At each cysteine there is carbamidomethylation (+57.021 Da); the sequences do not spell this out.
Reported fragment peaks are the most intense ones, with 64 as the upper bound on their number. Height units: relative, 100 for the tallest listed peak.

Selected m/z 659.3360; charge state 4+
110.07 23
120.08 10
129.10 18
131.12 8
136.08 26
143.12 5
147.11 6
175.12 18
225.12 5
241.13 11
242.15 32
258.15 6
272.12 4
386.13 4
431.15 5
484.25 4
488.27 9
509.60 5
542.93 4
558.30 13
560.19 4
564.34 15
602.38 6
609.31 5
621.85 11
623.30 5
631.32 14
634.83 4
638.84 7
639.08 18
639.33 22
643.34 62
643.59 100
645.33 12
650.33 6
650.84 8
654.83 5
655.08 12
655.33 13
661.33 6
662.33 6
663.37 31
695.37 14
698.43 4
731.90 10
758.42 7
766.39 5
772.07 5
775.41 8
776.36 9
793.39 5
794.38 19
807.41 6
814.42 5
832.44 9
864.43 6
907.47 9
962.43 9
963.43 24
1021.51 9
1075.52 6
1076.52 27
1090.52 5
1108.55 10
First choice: TRPEFYLNSHM(ox)DQQGVISAIRR [0.99]
Elemental formula: C113H180N36O35S
Monoisotopic mass: 2633.3133 Da
Error: +0.6 ppm
Bonds covered: 12 of 21
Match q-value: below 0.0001
Protein match: Collagen alpha-3(VI) chain (Col6a3, E9PWQ3)
Residues: 1073-1094
Taxon: Mus musculus
Labelled peaks:
110.07 23 H immonium
120.08 10 F immonium
129.10 18 unknown
131.12 8 unknown
136.08 26 Y immonium
143.12 5 unknown
147.11 6 unknown
175.12 18 y1
225.12 5 unknown
241.13 11 b2-17
242.15 32 unknown
258.15 6 b2
272.12 4 unknown
386.13 4 unknown
431.15 5 unknown
484.25 4 b4
488.27 9 unknown
509.60 5 y13(3+)
542.93 4 unknown
558.30 13 unknown
560.19 4 unknown
564.34 15 y10(2+)
602.38 6 y5
609.31 5 unknown
621.85 11 y11(2+)
623.30 5 b10(2+)
631.32 14 b5
634.83 4 unknown
638.84 7 unknown
639.08 18 unknown
639.33 22 unknown
643.34 62 parent-64(4+)
643.59 100 parent-64(4+) isotope
645.33 12 unknown
650.33 6 unknown
650.84 8 unknown
654.83 5 parent-18(4+)
655.08 12 parent-17(4+)
655.33 13 parent-17(4+) isotope
661.33 6 unknown
662.33 6 unknown
663.37 31 y12-64(2+)
695.37 14 y12(2+)
698.43 4 y6-17
731.90 10 unknown
758.42 7 unknown
766.39 5 unknown
772.07 5 unknown
775.41 8 y14-64(2+)
776.36 9 unknown
793.39 5 unknown
794.38 19 b6
807.41 6 y14(2+)
814.42 5 unknown
832.44 9 y15-64(2+)
864.43 6 y15(2+)
907.47 9 b7
962.43 9 unknown
963.43 24 unknown
1021.51 9 b8
1075.52 6 unknown
1076.52 27 unknown
1090.52 5 b9-18
1108.55 10 b9

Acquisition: Origin (species): Mus musculus. The sample: genotype: wild type; material: bladder; extract: integral membrane fraction (carbonate-extracted); time: adult. Proteins were cut into peptides with trypsin.